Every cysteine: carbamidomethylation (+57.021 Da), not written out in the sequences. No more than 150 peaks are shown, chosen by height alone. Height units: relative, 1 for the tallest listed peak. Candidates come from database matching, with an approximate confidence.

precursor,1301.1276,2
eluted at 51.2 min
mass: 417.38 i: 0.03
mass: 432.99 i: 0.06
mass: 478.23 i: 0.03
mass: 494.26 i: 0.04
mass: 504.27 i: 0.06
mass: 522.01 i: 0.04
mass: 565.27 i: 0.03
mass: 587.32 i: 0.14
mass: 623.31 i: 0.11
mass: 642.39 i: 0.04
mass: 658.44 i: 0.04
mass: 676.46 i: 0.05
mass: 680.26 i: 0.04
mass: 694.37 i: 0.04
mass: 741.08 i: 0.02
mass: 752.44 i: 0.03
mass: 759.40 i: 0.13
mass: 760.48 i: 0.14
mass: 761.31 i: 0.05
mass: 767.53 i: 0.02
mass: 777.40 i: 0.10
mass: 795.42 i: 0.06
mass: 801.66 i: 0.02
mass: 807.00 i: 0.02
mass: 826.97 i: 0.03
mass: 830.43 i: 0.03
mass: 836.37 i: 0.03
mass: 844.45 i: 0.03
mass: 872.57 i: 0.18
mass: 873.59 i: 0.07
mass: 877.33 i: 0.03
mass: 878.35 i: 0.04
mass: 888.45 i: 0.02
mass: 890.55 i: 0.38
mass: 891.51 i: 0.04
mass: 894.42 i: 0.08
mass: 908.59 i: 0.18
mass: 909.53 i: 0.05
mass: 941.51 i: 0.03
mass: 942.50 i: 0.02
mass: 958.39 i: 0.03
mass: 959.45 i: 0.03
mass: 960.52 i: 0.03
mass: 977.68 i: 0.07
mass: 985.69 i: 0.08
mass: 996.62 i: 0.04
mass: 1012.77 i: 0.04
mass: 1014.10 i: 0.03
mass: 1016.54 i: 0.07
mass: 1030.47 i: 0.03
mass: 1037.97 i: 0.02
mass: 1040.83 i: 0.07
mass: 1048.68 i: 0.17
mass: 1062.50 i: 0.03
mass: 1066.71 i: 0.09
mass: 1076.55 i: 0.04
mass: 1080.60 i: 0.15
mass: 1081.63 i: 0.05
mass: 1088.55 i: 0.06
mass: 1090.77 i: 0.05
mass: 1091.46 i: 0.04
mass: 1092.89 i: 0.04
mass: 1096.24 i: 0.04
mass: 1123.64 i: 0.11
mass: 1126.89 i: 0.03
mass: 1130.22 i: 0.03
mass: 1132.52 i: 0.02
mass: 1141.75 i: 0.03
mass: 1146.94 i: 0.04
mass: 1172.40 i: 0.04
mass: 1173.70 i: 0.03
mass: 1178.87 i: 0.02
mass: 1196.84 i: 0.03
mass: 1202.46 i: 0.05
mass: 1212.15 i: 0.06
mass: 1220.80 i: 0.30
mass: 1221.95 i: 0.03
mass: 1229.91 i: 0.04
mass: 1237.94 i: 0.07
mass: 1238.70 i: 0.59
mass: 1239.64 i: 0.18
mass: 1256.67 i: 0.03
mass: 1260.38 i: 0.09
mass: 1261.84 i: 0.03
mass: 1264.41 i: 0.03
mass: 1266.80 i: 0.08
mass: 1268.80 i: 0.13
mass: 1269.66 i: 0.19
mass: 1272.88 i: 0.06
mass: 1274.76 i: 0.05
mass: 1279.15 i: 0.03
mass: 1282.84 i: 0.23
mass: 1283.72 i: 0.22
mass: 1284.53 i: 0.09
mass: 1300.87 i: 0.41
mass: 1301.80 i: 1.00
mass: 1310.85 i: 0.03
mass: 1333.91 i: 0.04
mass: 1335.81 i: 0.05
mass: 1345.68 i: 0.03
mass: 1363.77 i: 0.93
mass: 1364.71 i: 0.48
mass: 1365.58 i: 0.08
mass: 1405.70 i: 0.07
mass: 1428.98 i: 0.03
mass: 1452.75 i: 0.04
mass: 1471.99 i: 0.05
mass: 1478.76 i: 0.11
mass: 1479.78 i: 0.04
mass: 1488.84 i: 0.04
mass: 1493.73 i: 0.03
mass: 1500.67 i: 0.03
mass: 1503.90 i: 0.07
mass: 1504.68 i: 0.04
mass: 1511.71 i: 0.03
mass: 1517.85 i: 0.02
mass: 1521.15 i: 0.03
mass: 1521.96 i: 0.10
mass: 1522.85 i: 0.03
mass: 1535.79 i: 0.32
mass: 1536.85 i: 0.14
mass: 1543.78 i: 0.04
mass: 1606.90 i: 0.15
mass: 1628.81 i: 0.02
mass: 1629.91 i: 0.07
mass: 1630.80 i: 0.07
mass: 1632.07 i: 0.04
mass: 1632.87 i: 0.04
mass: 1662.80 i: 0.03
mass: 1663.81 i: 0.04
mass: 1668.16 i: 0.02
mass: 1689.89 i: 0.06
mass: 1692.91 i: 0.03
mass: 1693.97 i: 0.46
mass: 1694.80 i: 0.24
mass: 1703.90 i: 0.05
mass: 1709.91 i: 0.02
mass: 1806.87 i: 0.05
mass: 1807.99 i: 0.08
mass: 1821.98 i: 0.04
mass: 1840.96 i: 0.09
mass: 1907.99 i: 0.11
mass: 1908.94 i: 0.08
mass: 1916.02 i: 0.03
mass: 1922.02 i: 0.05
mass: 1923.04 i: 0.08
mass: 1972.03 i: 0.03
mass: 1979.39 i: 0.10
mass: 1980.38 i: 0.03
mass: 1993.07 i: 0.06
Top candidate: EHIAATATISAGDPSVGETIAEAM(ox)DK
Confidence: high
Also possible: none close
Formula: C108H177N29O43S; Calculated mass: 2600.2276 Da; Precursor mass error: +5.0 ppm; Matched intensity: 48%; Bond coverage: 13 of 25; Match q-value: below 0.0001; Species: Cutibacterium granulosum
Peak annotations: y13 1363.77, b13 1238.70, y13 iso1 1364.71, y17 1693.97, b9-H2O 890.55, y15 1535.79, y17 iso1 1694.80, b9 908.59, b13 iso1 1239.64, b11-H2O 1048.68, y16 1606.90, y10 1080.60, y15 iso1 1536.85, y15-H2O 2+ 759.40, b12 1123.64, b6 623.31, y14 1478.76, y19 1907.99, b16 1521.96, b8-H2O 777.40, b11 1066.71, y12 1266.80, b20 iso1 1923.04, y8 894.42, y19 iso1 1908.94, b10-H2O 977.68, b16-H2O 1503.90, b21 1993.07, b5-H2O 504.27, b18-H2O 1689.89, b9 iso1 909.53, b20 1922.02, b7-H2O 676.46, y18 1806.87, b14 1335.81, y10 iso1 1081.63, b9-H2O iso1 891.51, b7 694.37, y14 iso1 1479.78, b16 iso1 1522.85, y13-H2O 1345.68, y15-H2O 1517.85, a8 767.53

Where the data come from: The sample originates from Cutibacterium granulosum DSM 20700. Proteolysis: trypsin. Measured on Orbitrap Fusion Lumos (CID). Fragment masses are of low resolution, good to about 0.5 m/z.